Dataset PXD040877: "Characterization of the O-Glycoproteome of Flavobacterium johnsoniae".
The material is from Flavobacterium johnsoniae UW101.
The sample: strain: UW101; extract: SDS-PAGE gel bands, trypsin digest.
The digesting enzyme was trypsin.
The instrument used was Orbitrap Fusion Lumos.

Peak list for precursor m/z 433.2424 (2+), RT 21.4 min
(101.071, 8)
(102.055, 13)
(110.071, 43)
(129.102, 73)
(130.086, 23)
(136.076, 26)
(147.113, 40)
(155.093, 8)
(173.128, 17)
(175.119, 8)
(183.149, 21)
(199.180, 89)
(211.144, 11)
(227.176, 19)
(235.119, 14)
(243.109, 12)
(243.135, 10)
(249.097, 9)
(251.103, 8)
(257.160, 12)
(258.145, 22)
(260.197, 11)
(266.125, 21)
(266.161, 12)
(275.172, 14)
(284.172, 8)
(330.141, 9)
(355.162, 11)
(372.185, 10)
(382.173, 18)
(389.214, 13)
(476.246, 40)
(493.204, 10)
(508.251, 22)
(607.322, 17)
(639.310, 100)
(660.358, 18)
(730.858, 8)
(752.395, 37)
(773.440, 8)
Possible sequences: {"LLYSNQK": "99%"}
Chemical formula: C39H64N10O12
Error: -0.3 ppm
Matched intensity: 65%
Protein's organism: Flavobacterium johnsoniae
Precursor neutral mass: 864.470 Da
Marked peaks: 101.071 (immonium Q) | 129.102 (y1-H2O) | 130.086 (y1-NH3) | 136.076 (immonium Y) | 147.113 (y1) | 199.180 (a2) | 227.176 (b2) | 243.109 (internal-NQ) | 251.103 (internal-YS) | 257.160 (y2-H2O) | 258.145 (y2-NH3) | 275.172 (y2) | 330.141 (internal-SNQ) | 372.185 (y3-NH3) | 389.214 (y3) | 476.246 (y4) | 493.204 (internal-YSNQ) | 639.310 (y5) | 752.395 (y6)